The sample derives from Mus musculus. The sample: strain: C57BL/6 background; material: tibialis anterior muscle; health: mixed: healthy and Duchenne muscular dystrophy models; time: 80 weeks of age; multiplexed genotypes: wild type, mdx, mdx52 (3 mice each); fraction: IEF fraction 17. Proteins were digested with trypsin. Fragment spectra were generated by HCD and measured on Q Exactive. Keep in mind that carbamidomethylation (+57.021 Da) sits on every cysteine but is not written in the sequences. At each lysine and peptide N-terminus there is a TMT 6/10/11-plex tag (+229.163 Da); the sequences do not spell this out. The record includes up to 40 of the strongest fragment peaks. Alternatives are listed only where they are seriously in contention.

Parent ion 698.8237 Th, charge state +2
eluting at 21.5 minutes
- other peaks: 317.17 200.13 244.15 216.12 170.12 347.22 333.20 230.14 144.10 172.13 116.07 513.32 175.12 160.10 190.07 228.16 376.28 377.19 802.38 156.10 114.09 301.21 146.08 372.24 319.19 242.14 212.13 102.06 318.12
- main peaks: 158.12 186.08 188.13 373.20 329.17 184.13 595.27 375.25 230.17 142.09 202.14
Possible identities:
1. AAAEDDPYCR (probable, 90%)
Molecular formula: C55[13C]4H90N15[15N]O21S
Bonds covered: 4 of 9
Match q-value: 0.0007
Measured neutral mass: 1395.633 Da
Ion assignments:
102.06	imm E
175.12	y(1)
230.17	cleaved tag
301.21	b(1)
318.12	y(2)-NH3
372.24	b(2)
595.27	y(4)
802.38	b(6)